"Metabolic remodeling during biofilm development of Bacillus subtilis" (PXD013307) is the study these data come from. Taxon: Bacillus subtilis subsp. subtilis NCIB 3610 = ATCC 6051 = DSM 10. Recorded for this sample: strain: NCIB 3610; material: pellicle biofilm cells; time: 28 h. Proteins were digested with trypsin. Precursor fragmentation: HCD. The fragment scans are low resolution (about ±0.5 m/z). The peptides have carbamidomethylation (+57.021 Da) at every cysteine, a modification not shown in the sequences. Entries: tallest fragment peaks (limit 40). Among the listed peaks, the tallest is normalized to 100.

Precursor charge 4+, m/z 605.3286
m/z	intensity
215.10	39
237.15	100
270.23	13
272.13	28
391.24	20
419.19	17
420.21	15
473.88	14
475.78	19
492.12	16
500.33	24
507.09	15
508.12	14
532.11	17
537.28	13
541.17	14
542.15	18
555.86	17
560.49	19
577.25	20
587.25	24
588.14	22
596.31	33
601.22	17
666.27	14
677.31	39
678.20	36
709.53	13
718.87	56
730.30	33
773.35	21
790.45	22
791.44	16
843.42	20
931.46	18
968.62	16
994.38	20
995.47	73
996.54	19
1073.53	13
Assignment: TYGNRPTVTELLETIETPQKK (0.99)
PTMs: none
Intensity explained: 36%
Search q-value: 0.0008
Protein's organism: Bacillus subtilis
Neutral mass: 2417.285 Da
Assignments: 237.15 a2, 718.87 y19(3+), 730.30 y6, 500.33 y4, 790.45 b7, 773.35 b7-17 or y20(3+), 843.42 y7, 560.49 b10(2+), 601.22 y5, 419.19 b4-17, 537.28 y9(2+), 1073.53 y9